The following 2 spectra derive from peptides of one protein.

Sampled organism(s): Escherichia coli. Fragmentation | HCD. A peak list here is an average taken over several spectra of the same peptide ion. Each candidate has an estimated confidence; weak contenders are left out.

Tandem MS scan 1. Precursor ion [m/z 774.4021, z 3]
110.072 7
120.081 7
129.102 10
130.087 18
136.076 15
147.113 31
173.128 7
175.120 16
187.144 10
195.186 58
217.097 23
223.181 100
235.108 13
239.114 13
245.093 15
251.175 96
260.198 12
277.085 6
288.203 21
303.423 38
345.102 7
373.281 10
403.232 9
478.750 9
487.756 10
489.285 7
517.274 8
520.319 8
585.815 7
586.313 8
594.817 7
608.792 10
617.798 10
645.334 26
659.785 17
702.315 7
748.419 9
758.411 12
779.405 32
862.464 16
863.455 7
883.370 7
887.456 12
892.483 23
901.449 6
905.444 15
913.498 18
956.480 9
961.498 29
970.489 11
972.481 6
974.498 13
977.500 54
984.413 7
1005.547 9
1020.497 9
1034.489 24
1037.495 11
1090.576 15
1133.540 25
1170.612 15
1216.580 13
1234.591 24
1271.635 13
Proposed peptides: {"LRQDFLNSLTVEM(ox)LNQDLR": 0.99}
Identified fragments:
175.120: y1
288.203: y2
403.232: y3
645.334: y5
758.411: y6
905.444: y7
1034.489: y8
1133.540: y9
1234.591: y10
617.798: y10^2
887.456: b7
974.498: b8
487.756: b8^2
594.817: b10^2
970.489: y8-64
1216.580: y10-18
608.792: y10-18^2
956.480: b8-18
478.750: b8-18^2
1170.612: b10-18
585.815: b10-18^2
586.313: b10-17^2
120.081: imm(F)

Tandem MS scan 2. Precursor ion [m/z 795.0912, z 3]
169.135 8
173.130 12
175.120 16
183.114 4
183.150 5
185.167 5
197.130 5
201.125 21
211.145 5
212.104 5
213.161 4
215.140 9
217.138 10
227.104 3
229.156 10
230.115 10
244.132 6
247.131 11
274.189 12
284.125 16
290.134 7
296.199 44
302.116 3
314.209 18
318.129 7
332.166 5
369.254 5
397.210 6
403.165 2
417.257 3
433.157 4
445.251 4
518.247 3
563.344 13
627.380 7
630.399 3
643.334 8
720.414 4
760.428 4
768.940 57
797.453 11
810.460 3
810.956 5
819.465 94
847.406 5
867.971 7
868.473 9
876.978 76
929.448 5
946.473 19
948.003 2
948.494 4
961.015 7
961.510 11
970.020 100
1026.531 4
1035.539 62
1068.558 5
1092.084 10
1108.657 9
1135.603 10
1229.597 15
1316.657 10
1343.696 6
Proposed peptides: {"LSIMWDTPWQPIRESAALLR": 0.99}
Identified fragments:
175.120: y1
630.399: y6
563.344: y10^2
627.380: y11^2
720.414: y12^2
768.940: y13^2
819.465: y14^2
876.978: y15^2
970.020: y16^2
1035.539: y17^2
1092.084: y18^2
1135.603: y19^2
201.125: b2
314.209: b3
445.251: b4
847.406: b7
1108.657: y10-17
760.428: y13-17^2
810.460: y14-18^2
810.956: y14-17^2
867.971: y15-18^2
868.473: y15-17^2
961.015: y16-18^2
961.510: y16-17^2
1026.531: y17-18^2
183.114: b2-18
296.199: b3-18
173.130: a2
417.257: a4
183.150: int PI-28
211.145: int PI
212.104: int SAA-18
230.115: int SAA
290.134: int MW-28
302.116: int WD
318.129: int MW
332.166: int SIM
369.254: int AALL
403.165: int WDT
433.157: int MWD
518.247: int SIMW

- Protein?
  Protein YhjJ (yhjJ, P37648).

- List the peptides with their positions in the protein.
  LSIMWDTPWQPIRESAALLR (275-294), LRQDFLNSLTVEMLNQDLR (420-438).

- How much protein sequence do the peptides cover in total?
  39 of 498 residues (8%).